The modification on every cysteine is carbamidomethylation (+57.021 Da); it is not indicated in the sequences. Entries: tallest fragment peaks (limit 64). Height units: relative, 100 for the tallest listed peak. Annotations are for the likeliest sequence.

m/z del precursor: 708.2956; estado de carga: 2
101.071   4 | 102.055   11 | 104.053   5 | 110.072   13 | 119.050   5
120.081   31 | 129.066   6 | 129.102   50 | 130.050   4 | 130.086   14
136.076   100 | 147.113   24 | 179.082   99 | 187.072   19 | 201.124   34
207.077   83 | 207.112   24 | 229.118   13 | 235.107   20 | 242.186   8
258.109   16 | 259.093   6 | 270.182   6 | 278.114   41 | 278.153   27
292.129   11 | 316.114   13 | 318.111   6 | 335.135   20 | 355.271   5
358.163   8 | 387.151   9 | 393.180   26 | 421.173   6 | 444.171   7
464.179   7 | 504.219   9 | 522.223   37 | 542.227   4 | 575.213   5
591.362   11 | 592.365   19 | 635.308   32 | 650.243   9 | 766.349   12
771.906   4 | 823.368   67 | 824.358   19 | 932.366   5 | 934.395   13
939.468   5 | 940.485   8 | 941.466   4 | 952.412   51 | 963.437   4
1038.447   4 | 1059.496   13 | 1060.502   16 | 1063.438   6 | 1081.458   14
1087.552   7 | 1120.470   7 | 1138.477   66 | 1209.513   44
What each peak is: 147.113 [y1]; 278.153 [y2]; 393.180 [y3]; 522.223 [y4]; 635.308 [y5]; 766.349 [y6]; 823.368 [y7]; 952.412 [y8]; 1081.458 [y9]; 1138.477 [y10]; 1209.513 [y11]; 207.077 [b1]; 278.114 [b2]; 335.135 [b3]; 464.179 [b4]; 650.243 [b6]; 129.102 [y1-H2O]; 130.086 [y1-NH3]; 934.395 [y8-H2O]; 1063.438 [y9-H2O]; 1120.470 [y10-H2O]; 575.213 [b5-H2O]; 179.082 [a1]; 101.071 [AG-CO internal]; 129.066 [AG internal]; 187.072 [GE internal]; 258.109 [AGE internal]; 259.093 [EE internal]; 316.114 [GEE internal]; 318.111 [EGM internal]; 358.163 [IED internal]; 387.151 [AGEE internal]; 102.055 [imm(E)]; 104.053 [imm(M)]; 136.076 [imm(Y)]
Interpretation: (carb)-YAGEEGMIEDMK (0.99)
Modifications: carbamylation on the N-terminus | Elemental formula: C58H90N14O23S2 | Error: +1.5 ppm | Explained intensity: 75% | Backbone bonds with an ion: 11 of 11 | Source protein: Protein polybromo-1 (PBRM1, Q86U86) | Position in protein: 580-591 | Residues the ladder does not order: none

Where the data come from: The biological source of the sample is Homo sapiens. Enzyme used for proteolysis: trypsin. Fragmentation = HCD.